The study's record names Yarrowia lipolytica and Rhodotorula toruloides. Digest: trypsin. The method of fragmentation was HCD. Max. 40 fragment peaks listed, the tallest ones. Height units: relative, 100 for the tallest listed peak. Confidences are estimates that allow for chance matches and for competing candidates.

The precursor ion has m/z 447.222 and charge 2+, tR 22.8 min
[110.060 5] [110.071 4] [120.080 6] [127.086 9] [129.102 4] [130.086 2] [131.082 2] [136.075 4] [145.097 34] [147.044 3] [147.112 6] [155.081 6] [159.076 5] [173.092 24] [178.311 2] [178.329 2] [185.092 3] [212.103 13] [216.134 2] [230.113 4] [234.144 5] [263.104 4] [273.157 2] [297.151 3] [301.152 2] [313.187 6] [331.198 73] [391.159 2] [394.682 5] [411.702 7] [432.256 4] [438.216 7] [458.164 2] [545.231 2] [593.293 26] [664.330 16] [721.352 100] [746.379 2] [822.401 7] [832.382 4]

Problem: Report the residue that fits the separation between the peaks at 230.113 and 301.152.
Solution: That is a gap of 71.039, so it matches alanine (A) (residue mass 71.037).

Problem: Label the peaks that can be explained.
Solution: [(147.112, "y(1) +K"), (234.144, "y(2) +S"), (331.198, "y(3) +P"), (593.293, "y(5) +FD"), (297.151, "y(5)^2+"), (664.330, "y(6) +A"), (721.352, "y(7) +G"), (822.401, "y(8) +T"), (411.702, "y(8)^2+"), (173.092, "b(2) +AT"), (230.113, "b(3) +G"), (301.152, "b(4) +A"), (129.102, "y(1)-H2O"), (130.086, "y(1)-NH3"), (216.134, "y(2)-H2O"), (313.187, "y(3)-H2O"), (155.081, "b(2)-H2O"), (212.103, "b(3)-H2O"), (545.231, "b(6)-H2O"), (145.097, "a(2)"), (273.157, "a(4)"), (438.216, "precursor-H2O^2+"), (131.082, "internal-TG-CO"), (159.076, "internal-TG"), (185.092, "internal-PS"), (263.104, "internal-FD"), (391.159, "internal-GAFD"), (120.080, "immonium F")]

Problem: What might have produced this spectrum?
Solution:
  ATGAFDPSK (confident)